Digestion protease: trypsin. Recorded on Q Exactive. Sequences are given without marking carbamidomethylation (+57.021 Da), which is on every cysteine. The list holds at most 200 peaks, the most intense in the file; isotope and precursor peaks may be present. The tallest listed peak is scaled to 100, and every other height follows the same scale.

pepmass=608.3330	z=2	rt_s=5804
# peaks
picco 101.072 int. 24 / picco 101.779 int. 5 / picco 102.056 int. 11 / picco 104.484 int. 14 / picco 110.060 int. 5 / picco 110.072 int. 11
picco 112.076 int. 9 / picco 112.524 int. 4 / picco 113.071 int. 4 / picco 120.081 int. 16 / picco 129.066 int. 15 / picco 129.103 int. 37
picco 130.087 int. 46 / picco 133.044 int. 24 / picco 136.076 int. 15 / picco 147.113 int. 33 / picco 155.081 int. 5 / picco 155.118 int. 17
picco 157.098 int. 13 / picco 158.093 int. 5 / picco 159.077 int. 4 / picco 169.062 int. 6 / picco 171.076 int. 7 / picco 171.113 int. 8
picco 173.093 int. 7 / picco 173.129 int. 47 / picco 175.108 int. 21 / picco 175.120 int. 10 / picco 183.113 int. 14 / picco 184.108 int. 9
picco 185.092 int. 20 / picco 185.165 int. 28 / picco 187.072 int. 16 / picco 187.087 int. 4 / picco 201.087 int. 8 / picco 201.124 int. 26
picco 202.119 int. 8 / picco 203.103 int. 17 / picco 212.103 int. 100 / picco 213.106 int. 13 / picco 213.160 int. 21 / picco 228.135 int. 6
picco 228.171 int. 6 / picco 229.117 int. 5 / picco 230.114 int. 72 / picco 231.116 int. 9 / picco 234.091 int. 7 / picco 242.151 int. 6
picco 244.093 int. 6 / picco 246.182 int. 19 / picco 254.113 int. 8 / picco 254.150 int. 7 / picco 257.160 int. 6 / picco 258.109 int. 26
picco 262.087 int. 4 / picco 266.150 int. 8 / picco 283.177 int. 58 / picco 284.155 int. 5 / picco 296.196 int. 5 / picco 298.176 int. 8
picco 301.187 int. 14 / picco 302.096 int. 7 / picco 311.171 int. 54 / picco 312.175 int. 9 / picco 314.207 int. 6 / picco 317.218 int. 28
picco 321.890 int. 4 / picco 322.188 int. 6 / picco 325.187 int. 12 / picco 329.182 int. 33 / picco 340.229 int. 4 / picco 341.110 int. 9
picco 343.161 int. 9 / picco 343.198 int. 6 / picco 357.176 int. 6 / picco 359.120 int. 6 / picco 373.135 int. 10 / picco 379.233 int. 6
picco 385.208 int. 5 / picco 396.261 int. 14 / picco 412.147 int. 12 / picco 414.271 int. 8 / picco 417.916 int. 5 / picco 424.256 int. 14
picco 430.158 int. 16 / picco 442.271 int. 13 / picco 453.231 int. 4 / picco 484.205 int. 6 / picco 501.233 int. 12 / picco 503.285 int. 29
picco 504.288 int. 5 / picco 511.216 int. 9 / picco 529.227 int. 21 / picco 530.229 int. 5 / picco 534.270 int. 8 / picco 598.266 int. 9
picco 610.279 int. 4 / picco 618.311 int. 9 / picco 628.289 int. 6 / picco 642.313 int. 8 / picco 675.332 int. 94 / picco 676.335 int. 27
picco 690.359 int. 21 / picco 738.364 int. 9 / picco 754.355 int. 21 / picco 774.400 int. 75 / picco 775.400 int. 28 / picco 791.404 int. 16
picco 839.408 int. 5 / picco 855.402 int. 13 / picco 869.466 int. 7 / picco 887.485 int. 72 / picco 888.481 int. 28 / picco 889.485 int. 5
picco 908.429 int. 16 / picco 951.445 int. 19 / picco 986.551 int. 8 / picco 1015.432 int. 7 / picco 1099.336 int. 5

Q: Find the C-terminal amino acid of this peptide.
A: K = lysine.

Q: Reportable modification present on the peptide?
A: No, none.

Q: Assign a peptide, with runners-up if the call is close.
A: GATVLVGDGEAVK (confidence 99%)

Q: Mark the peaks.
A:
| m/z | ion |
|---|---|
| 101.072 | a2 |
| 102.056 | imm E |
| 129.066 | b2 |
| 129.103 | y1-H2O |
| 130.087 | y1-NH3 |
| 147.113 | y1 |
| 155.081 | int(AT-H2O) |
| 157.098 | int(VG) |
| 159.077 | int(GE-CO) |
| 169.062 | int(GE-H2O) |
| 171.113 | int(AV) |
| 173.093 | int(AT) |
| 173.129 | int(TV-CO) |
| 183.113 | int(TV-H2O) |
| 185.165 | int(VL-CO) |
| 187.072 | int(GE) |
| 201.087 | int(EA) |
| 201.124 | int(TV) |
| 202.119 | a3 |
| 212.103 | b3-H2O |
| 213.106 | b3-H2O iso1 |
| 213.160 | int(VL) |
| 228.171 | y2-H2O |
| 230.114 | b3 |
| 231.116 | b3 iso1 |
| 246.182 | y2 |
| 258.109 | int(GEA) |
| 296.196 | int(TVL-H2O) |
| 301.187 | a4 |
| 311.171 | b4-H2O |
| 312.175 | b4-H2O iso1 |
| 314.207 | int(TVL) |
| 317.218 | y3 |
| 329.182 | b4 |
| 357.176 | int(GEAV) |
| 359.120 | int(GDGE) |
| 373.135 | int(DGEA) |
| 385.208 | int(LVGD) |
| 414.271 | a5 |
| 424.256 | b5-H2O |
| 442.271 | b5 |
| 503.285 | y5 |
| 504.288 | y5 iso1 |
| 618.311 | y6 |
| 675.332 | y7 |
| 676.335 | y7 iso1 |
| 774.400 | y8 |
| 775.400 | y8 iso1 |
| 869.466 | y9-H2O |
| 887.485 | y9 |
| 888.481 | y9 iso1 |
| 889.485 | y9 iso2 |
| 986.551 | y10 |